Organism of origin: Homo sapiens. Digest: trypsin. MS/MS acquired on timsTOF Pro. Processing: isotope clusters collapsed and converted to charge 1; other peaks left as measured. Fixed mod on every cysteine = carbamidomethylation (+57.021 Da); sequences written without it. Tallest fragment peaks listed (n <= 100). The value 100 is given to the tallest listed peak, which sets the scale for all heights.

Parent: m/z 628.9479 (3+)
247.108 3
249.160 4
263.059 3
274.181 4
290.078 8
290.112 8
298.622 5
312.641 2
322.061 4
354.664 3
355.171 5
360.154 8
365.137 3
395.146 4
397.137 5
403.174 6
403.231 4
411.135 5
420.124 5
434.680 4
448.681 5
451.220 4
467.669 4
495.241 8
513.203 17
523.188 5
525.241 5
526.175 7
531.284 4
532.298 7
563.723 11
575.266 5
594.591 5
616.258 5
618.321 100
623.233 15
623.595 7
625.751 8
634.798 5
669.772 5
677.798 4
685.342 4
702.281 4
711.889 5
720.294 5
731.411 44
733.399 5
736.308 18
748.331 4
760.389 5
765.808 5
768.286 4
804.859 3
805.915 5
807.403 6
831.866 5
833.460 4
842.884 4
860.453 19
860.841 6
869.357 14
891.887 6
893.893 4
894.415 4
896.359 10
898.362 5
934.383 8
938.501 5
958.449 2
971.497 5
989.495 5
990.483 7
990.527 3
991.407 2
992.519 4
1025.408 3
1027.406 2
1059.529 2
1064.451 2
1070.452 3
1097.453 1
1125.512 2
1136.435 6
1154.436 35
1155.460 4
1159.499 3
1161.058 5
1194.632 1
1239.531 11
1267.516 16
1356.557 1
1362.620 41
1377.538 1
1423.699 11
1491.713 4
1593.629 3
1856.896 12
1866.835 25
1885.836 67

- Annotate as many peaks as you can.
  360.154: b7-NH3++, 395.146: b3, 403.231: y3, 448.681: b8++, 495.241: y8++, 513.203: b9++, 531.284: y4, 575.266: y9++, 618.321: y5, 623.233: b6, 625.751: b11-NH3++, 731.411: y6, 736.308: b7, 860.453: y7, 896.359: b8, 971.497: y8-H2O, 989.495: y8, 1025.408: b9, 1136.435: b10-H2O, 1154.436: b10, 1239.531: a11, 1267.516: b11, 1593.629: b14-H2O

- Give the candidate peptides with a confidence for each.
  {"PCHNGGLCEEISQEVR": "99%"}

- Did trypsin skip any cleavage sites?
  Missed cleavages: none.

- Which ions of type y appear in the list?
  y3, y4, y5, y6, y7, y8 and y9.

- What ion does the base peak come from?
  m/z 618.321 represents y5, namely the last 5 residues (SQEVR), charge 1+.